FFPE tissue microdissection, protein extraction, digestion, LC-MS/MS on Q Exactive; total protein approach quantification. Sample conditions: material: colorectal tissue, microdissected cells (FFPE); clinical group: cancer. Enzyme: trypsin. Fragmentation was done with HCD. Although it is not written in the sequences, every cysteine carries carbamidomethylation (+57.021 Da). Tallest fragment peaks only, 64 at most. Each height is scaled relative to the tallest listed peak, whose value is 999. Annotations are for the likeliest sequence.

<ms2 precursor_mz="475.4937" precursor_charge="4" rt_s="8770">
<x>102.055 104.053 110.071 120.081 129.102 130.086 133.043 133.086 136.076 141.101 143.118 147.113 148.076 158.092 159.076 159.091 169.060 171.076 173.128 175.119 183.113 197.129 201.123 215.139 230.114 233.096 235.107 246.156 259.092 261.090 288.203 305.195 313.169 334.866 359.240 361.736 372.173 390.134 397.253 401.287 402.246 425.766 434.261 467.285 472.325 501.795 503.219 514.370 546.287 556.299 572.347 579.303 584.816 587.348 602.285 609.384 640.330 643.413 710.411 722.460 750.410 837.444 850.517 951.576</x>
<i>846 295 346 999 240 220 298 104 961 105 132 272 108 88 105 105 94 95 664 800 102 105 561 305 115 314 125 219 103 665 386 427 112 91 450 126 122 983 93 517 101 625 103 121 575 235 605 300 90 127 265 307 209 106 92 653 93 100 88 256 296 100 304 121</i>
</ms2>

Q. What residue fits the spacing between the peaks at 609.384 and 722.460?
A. With a residue mass of 113.084, leucine or isoleucine (L/I) matches the gap of 113.076.

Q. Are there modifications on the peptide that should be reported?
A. Negative.

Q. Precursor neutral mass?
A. 1897.946 Da, which is the difference m/z − 1.00728 multiplied by 4.

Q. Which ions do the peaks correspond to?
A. 390.134 = b_3+, 102.055 = Imm-E, 175.119 = y_1+, 261.090 = b_2+, 609.384 = y_5+, 425.766 = y_8++, 503.219 = b_4+, 472.325 = y_4+, 359.240 = y_3+, 305.195 = y_5++, 110.071 = Imm-H, 233.096 = a_2+, 850.517 = y_8+, 133.043 = Imm-C(cam), 104.053 = Imm-M, 722.460 = y_6+, 246.156 = y_2+, 584.816 = y_11++, 556.299 = y_10++, 361.736 = y_6++, 372.173 = int(EEI), 467.285 = y_9-H2O++, 951.576 = y_9+, 230.114 = int(TGA), 159.076 = int(TG), 259.092 = int(EE), 640.330 = y_12-H2O++, 397.253 = y_7++, 602.285 = b_5+, 158.092 = y_1-NH3+

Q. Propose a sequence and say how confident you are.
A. MEEIVEGCTGALHILAR (prob. 99%)